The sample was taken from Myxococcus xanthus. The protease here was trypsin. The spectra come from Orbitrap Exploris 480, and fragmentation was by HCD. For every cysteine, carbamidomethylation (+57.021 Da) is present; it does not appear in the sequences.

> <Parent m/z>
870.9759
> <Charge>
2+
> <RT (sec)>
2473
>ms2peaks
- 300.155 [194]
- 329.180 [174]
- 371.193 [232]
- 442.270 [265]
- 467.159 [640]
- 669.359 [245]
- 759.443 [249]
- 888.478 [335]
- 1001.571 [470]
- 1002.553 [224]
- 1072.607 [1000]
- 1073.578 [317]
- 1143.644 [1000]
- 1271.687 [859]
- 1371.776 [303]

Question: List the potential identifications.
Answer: IEGAVQAALEIAETGLR
ID confidence: 99%

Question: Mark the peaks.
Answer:
759.443	y7
888.478	y8
1001.571	y9
1072.607	y10
1143.644	y11
1271.687	y12
300.155	b3
371.193	b4
669.359	b7

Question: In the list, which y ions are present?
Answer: y7, y8, y9, y10, y11 and y12.

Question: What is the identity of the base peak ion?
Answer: What appears at m/z 1143.644 is y11, namely the last 11 residues (AALEIAETGLR), charge 1+.

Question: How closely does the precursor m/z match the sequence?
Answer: m/z calculated: 870.9782. Resulting error: -2.6 ppm.